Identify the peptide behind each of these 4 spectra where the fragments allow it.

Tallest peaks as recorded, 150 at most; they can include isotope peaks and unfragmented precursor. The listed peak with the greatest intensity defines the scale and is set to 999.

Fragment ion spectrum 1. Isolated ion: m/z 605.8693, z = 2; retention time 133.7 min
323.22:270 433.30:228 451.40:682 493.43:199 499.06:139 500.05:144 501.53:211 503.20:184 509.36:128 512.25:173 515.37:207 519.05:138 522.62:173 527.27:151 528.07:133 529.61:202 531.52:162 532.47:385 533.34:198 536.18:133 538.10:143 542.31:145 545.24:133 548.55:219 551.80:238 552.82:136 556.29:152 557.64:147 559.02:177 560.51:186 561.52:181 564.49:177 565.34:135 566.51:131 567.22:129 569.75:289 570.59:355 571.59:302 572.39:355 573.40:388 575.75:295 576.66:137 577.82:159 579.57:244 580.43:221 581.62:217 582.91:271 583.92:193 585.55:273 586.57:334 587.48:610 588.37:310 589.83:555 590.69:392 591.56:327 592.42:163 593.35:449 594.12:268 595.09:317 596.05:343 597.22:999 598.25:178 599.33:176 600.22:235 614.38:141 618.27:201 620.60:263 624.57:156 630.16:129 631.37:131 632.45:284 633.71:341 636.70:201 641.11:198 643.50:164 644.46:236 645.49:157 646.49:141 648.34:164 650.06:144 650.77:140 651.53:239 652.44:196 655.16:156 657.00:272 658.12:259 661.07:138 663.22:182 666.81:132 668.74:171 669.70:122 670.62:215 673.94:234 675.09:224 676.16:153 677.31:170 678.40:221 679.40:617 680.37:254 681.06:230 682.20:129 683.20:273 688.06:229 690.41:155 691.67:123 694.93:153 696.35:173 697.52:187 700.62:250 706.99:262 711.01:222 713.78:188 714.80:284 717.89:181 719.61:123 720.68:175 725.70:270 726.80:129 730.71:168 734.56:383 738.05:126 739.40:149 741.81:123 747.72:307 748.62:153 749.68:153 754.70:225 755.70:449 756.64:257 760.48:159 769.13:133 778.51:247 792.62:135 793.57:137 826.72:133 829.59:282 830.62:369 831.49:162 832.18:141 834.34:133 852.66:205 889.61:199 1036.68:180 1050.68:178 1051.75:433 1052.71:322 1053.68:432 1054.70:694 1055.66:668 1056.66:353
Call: [TMTpro]-QVFPLFR
Certainty: low, 40%
Close rivals: none
Ion assignments: 778.51 [y6], 433.30 [b1], 889.61 [b5], 1036.68 [b6], 651.53 [a3], 515.37 [b2-NH3 or y4-NH3], 532.47 [y4 or b2], 679.40 [y5 or b3], 597.22 [precursor-H2O^2]

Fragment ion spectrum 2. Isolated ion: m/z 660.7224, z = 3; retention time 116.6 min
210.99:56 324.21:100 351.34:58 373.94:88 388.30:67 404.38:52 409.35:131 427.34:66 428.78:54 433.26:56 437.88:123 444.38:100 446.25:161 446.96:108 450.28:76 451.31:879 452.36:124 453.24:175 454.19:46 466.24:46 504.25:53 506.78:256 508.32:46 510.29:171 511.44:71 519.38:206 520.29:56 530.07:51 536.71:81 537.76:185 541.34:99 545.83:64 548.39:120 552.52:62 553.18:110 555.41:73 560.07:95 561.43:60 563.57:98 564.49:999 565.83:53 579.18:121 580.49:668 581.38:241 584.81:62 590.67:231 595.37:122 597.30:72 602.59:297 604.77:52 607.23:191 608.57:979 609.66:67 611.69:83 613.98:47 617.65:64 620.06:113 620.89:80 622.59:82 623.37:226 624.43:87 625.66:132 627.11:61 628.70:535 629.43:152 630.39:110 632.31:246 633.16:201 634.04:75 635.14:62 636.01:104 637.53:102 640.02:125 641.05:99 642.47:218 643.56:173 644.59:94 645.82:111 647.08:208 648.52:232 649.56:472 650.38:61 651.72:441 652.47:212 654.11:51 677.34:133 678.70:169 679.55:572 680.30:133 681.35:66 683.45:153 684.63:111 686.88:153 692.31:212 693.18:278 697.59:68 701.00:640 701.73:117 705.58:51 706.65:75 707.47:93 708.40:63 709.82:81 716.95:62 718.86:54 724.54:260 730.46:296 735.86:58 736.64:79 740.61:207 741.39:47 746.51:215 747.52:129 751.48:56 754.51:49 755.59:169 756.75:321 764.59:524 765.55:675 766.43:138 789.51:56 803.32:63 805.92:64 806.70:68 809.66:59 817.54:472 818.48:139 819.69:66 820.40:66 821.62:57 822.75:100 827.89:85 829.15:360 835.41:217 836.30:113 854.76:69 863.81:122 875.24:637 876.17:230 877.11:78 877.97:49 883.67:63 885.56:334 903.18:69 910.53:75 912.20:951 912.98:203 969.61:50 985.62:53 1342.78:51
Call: unassigned

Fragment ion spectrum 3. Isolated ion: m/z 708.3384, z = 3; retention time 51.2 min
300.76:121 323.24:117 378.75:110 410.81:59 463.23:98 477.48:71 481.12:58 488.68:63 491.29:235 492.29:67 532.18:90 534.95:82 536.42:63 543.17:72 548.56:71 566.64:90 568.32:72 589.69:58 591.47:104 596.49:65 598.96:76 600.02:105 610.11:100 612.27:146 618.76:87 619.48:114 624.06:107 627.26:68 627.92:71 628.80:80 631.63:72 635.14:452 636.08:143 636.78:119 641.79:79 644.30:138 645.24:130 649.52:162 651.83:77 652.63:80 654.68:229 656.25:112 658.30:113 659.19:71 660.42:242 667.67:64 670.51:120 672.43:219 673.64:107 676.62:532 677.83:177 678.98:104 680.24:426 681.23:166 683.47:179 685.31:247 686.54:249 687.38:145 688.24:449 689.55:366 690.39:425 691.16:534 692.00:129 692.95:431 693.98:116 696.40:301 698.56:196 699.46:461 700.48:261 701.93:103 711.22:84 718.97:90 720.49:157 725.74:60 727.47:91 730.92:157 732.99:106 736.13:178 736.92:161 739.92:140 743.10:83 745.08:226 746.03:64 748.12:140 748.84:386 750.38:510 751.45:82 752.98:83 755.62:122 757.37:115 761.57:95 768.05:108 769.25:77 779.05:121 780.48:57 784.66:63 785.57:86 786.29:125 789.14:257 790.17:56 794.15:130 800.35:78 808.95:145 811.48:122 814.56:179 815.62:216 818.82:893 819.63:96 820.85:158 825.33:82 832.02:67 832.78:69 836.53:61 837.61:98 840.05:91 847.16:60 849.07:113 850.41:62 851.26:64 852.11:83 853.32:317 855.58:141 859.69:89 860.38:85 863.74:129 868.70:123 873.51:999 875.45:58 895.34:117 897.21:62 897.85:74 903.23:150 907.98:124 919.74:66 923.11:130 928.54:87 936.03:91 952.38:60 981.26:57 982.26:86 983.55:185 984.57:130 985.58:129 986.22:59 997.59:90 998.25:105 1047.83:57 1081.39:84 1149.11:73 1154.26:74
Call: none found

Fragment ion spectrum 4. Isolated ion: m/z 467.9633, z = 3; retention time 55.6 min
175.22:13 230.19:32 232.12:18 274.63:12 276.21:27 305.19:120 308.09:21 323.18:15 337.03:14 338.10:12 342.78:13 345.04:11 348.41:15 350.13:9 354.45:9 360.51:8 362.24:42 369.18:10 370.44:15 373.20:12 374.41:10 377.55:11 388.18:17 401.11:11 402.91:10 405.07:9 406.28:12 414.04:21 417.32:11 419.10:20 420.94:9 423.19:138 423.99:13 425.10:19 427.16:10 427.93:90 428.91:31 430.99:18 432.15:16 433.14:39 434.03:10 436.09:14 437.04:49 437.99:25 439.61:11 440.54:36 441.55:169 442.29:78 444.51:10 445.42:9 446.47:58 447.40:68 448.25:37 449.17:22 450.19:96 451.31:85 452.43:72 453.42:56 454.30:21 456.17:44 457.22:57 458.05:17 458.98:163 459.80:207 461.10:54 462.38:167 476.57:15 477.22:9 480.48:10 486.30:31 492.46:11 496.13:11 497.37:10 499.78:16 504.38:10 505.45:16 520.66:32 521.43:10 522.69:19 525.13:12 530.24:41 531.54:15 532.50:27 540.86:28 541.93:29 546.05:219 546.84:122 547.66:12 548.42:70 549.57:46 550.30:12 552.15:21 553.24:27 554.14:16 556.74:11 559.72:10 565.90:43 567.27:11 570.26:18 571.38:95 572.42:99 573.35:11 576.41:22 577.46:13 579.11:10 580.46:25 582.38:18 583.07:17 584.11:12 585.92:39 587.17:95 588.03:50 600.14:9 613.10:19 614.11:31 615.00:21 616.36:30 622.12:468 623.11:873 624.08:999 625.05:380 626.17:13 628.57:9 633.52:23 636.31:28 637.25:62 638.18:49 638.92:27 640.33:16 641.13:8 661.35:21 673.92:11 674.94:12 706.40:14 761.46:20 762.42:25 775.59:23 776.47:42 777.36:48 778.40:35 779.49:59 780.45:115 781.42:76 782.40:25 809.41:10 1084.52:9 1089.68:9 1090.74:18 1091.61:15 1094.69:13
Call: [TMTpro]-GPAPARPK[TMTpro]
Certainty: low, 50%
Close rivals: none
Ion assignments: 548.42 [y2], 775.59 [y4], 362.24 [b1], 530.24 [b3], 427.93 [b6^2], 305.19 [b4-H2O^2], 462.38 [precursor-H2O^3]

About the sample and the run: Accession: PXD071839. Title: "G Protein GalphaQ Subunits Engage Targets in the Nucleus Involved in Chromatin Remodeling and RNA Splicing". The sample under study is from Homo sapiens. Sample details: strain: HEK293A; material: cells; extract: streptavidin pulldown of biotinylated proteins; multiplexed conditions: Galphaq(Q209L)-TurboID, Galphaq(wild type)-TurboID, TurboID-CaaX control. Digestion: trypsin. The spectra come from Orbitrap Fusion, and fragmentation was by CID. Low-resolution MS/MS; allow 0.5 m/z on fragment masses.